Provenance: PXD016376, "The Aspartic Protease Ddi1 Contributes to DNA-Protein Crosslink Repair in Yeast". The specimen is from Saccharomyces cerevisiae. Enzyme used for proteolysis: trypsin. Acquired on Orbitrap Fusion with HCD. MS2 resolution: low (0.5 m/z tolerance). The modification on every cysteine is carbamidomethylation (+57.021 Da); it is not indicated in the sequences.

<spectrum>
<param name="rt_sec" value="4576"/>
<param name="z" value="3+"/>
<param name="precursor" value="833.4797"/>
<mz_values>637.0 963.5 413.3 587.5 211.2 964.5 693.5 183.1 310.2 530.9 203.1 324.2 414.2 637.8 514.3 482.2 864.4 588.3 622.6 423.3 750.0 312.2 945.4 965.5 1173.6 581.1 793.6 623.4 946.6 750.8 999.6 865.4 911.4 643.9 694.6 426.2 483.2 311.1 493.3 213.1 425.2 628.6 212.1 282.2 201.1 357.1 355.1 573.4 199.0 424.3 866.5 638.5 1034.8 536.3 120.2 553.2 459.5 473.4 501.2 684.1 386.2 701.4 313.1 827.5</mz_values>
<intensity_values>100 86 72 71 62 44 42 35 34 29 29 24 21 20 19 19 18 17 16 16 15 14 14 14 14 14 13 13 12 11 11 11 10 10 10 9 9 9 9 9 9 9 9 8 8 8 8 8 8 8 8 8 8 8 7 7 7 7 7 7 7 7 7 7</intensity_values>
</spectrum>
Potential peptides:
1) ELIHQNEVPLVLLSSGVGVTPLLA: very high
Modifications: none
Chemical formula: C114H192N28O34
Monoisotopic mass: 2497.4156 Da
Mass error: +0.7 ppm
Explained intensity: 52%
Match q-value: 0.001
Species: Saccharomyces cerevisiae
Precursor neutral mass: 2497.417 Da
Residues whose order the peaks leave open: E1-H4, Q5-E7, S15-V19, P21-L22, L23-A24
Identified fragments: 637.0 is b11(2+) | 963.5 is b8 | 413.3 is y4 | 587.5 is b10(2+) | 964.5 is b8 isotope | 693.5 is b12(2+) | 530.9 is b9(2+) | 203.1 is y2 | 414.2 is y4 isotope | 514.3 is y5 | 482.2 is b8(2+) | 864.4 is b7 | 750.0 is b13(2+) | 945.4 is b8-18 | 1173.6 is b10 | 793.6 is b14(2+) | 493.3 is b4 | 827.5 is prec-18(3+)